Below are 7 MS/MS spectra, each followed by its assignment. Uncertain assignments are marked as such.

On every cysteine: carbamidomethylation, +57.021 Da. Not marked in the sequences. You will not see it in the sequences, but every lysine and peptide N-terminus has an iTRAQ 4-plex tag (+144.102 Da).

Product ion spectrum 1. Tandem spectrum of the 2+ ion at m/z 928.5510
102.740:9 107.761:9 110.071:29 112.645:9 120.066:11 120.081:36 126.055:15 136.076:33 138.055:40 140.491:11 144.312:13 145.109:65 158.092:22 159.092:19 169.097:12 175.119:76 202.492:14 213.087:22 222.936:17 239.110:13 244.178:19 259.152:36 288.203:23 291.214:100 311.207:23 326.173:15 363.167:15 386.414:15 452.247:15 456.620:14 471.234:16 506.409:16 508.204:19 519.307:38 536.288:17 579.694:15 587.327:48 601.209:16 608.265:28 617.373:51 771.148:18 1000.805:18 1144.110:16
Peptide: no confident match

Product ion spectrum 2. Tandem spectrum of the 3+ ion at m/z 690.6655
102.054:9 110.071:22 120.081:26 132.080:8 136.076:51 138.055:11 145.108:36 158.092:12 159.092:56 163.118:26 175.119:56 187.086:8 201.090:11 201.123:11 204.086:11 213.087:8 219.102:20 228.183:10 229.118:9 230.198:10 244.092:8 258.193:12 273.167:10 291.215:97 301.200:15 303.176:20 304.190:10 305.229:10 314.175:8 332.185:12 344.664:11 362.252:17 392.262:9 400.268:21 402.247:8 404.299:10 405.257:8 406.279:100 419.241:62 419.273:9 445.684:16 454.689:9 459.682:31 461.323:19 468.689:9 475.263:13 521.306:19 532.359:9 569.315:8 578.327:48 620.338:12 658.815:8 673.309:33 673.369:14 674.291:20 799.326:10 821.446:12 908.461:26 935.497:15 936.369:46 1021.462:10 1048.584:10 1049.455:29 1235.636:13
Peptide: unassigned

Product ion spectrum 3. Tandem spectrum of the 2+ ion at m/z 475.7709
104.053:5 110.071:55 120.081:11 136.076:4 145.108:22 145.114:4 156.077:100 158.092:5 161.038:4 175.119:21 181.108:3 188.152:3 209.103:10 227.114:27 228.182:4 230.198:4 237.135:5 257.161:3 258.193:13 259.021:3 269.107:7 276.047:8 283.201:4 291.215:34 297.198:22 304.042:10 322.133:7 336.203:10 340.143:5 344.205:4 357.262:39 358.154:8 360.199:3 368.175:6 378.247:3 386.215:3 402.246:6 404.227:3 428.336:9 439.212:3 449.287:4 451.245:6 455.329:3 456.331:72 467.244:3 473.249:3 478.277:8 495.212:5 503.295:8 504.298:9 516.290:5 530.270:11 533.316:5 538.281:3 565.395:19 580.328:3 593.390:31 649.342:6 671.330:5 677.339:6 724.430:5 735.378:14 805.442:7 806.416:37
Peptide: unassigned

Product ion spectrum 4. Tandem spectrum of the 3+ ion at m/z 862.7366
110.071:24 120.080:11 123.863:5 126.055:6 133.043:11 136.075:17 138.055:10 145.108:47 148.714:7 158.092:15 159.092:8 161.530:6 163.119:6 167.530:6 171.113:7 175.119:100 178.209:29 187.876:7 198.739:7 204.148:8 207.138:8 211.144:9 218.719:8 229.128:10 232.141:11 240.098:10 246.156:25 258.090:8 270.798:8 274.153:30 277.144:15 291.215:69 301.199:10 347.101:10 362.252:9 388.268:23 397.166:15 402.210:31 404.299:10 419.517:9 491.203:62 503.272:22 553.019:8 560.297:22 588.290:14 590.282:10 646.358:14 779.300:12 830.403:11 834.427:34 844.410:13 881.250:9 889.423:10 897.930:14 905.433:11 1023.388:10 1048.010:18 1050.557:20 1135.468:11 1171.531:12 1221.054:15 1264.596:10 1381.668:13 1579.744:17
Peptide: unassigned

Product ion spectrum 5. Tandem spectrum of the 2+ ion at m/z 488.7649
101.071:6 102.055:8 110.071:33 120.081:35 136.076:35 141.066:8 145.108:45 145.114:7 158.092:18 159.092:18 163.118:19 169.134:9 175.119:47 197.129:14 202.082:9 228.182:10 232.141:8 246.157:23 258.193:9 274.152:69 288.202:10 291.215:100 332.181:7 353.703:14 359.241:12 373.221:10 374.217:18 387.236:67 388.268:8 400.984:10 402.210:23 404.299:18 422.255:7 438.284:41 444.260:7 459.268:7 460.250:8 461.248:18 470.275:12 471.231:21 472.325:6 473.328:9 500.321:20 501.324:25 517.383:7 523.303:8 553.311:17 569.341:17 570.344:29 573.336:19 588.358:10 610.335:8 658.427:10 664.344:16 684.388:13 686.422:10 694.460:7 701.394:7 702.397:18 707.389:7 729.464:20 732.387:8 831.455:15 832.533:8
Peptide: unidentified

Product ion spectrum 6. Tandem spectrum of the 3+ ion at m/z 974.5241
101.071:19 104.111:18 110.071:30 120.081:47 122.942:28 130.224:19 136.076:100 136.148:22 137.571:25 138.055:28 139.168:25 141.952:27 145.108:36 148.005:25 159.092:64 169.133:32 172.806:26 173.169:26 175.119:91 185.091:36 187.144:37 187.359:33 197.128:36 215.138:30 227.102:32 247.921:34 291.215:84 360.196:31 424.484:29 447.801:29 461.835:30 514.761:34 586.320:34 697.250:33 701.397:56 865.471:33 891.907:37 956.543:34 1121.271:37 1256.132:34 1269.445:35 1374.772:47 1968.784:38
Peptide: none found

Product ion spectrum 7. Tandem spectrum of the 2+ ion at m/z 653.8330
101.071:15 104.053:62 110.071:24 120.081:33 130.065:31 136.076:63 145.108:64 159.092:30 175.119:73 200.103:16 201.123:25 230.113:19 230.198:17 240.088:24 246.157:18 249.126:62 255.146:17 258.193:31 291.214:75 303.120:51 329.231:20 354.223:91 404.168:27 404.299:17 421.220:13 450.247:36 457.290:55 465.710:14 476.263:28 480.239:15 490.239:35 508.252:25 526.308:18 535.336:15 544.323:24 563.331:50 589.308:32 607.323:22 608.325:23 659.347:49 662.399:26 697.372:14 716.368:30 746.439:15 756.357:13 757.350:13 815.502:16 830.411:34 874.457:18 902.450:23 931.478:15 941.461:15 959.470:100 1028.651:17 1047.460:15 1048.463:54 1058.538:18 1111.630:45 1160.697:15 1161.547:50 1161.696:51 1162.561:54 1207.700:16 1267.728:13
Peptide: none found

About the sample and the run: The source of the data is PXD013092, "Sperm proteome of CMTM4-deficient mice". Sample from Mus musculus. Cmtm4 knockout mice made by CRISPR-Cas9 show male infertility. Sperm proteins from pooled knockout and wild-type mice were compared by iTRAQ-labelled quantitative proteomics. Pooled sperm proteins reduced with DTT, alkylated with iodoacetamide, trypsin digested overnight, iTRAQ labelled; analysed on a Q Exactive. Sample details: material: sperm; itraq mix: Cmtm4 knockout and wild type. Peptides were produced with trypsin as the protease. Tandem mass spectra were obtained on Q Exactive.